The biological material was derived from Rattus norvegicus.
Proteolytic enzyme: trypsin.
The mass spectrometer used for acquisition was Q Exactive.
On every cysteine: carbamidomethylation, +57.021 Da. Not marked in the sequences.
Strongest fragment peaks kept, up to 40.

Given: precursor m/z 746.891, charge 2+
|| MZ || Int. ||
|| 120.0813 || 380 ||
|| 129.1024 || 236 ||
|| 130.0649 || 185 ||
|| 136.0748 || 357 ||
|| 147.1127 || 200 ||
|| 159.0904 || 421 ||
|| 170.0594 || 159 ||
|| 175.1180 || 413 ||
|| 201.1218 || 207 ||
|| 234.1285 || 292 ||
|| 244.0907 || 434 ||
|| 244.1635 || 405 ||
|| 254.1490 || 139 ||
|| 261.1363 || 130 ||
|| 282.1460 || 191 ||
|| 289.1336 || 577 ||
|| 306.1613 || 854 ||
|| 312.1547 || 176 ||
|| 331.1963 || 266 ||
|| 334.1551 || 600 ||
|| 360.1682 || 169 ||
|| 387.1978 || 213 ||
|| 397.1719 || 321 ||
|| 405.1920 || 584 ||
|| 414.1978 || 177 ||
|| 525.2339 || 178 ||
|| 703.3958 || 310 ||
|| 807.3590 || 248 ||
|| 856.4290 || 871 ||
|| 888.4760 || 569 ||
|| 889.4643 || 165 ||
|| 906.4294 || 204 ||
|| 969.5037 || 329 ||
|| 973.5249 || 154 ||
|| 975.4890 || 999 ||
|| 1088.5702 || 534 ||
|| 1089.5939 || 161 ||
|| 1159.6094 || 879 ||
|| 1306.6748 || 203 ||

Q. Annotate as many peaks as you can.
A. 175.1180 = y1+, 306.1613 = y2+, 703.3958 = y6+, 888.4760 = y8+, 975.4890 = y9+, 1088.5702 = y10+, 1159.6094 = y11+, 1306.6748 = y12+, 334.1551 = b2+, 405.1920 = b3+, 289.1336 = y2-NH3+, 201.1218 = int LS, 120.0813 = Imm-F, 159.0904 = Imm-W

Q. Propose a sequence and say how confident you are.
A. WFALSGQGQVLMR, probability 0.99

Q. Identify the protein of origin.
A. Extended synaptotagmin-1 (Esyt1, Q9Z1X1), residues 883 to 895.

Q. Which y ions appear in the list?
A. y1, y2, y6, y8, y9, y10, y11 and y12.

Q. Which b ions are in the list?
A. b2 and b3.